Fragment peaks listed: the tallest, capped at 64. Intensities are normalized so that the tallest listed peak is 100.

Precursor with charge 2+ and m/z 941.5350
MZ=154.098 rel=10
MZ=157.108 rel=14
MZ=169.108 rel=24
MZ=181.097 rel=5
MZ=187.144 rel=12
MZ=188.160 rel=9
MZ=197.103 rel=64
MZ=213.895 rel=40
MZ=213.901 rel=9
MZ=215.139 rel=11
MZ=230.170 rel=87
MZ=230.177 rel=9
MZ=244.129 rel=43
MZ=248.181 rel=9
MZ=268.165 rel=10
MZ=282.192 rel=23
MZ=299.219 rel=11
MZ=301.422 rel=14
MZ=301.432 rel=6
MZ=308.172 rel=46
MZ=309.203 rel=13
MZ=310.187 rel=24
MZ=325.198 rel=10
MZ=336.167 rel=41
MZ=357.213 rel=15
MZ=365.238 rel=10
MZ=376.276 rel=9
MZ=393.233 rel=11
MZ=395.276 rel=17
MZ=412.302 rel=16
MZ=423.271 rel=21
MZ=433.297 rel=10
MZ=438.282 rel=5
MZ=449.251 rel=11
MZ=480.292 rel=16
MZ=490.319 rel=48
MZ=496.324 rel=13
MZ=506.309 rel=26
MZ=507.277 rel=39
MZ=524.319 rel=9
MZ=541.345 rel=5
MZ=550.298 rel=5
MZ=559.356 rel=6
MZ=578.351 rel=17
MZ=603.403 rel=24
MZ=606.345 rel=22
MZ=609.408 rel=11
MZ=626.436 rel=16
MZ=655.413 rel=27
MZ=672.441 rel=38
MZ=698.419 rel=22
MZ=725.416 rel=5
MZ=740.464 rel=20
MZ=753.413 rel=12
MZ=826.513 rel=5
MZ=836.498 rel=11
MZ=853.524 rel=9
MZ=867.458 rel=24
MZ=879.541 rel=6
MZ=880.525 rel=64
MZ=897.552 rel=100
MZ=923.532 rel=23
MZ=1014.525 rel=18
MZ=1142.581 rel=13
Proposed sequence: (+229.16)-YNVFNFQHIGGK(+229.16) - good, 90%
Explained intensity: 31% | Cleavages seen: 11 of 11 | Source protein: Metabotropic glutamate receptor 3 (Grm3, Q9QYS2) | Protein positions: 466-477 | Order not fixed by the main ion series: none
Annotated peaks:
| m/z | ion |
|---|---|
| 376.276 | y1 |
| 433.297 | y2 |
| 490.319 | y3 |
| 603.403 | y4 |
| 740.464 | y5 |
| 393.233 | b1 |
| 507.277 | b2 |
| 606.345 | b3 |
| 753.413 | b4 |
| 867.458 | b5 |
| 1014.525 | b6 |
| 1142.581 | b7 |
| 365.238 | a1 |
| 578.351 | a3 |
| 725.416 | a4 |
| 308.172 | internal HIG |
| 230.170 | whole tag |

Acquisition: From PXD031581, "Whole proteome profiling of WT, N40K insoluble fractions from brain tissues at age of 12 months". Sample source (organism): Mus musculus. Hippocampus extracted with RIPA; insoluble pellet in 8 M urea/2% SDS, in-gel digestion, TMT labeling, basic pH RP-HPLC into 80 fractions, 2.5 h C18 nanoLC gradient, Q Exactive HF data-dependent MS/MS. Experimental condition: run type: fraction series; material: hippocampus; time: 12 months of age; extract: RIPA-insoluble fraction (8 M urea, 2% SDS); tmt mix: wild type and N40K transgenic; fraction: 36. Digestion was done with trypsin. Peptides were fragmented with HCD and the spectra were recorded on Q Exactive HF.